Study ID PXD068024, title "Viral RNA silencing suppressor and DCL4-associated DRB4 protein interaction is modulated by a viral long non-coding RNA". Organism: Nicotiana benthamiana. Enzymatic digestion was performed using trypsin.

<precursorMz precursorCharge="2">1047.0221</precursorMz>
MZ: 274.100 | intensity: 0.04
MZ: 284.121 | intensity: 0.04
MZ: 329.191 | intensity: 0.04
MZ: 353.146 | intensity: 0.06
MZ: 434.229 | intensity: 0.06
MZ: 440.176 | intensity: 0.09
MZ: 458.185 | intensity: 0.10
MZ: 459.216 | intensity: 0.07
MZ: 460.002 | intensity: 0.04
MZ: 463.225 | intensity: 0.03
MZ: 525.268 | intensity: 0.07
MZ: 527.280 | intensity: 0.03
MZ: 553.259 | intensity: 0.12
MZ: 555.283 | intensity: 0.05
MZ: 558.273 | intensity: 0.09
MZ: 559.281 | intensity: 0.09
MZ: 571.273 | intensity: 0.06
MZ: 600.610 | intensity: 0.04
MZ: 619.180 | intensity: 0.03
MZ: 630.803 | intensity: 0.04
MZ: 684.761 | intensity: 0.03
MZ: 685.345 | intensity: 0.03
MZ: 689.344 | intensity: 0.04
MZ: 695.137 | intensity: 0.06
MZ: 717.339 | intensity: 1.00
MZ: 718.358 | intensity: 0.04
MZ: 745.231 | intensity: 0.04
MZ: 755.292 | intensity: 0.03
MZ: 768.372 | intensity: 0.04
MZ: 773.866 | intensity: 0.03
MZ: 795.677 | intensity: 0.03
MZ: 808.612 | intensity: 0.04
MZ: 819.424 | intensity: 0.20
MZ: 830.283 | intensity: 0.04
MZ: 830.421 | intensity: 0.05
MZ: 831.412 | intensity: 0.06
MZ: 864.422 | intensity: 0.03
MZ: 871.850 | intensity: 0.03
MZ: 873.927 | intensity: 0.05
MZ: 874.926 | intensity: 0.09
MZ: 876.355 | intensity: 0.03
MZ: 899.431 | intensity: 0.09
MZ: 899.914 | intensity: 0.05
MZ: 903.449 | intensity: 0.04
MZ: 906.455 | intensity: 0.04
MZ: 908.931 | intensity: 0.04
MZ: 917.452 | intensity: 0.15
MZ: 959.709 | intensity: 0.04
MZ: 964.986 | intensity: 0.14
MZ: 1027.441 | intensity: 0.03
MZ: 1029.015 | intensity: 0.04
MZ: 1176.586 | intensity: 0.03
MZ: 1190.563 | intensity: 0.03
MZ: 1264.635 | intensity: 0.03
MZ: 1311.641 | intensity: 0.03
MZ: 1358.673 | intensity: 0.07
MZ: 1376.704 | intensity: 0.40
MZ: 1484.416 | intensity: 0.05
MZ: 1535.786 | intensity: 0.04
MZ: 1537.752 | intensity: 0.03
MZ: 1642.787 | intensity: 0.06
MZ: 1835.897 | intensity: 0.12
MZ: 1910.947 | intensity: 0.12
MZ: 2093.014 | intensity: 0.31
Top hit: SLEEVPKTEYSIPDASSIQ
Match confidence: likely
Could also be: none close
Explained peaks:
434.229,y4
717.339,y7
830.421,y8
917.452,y9
1535.786,y14
768.372,y14^2
459.216,b4
558.273,b5
1176.586,b10
1376.704,b12
873.927,b16^2
899.431,y9-H2O
1358.673,b12-H2O
1642.787,b15-NH3
908.931,b17-NH3^2
964.986,b18-H2O^2
571.273,int PDASSI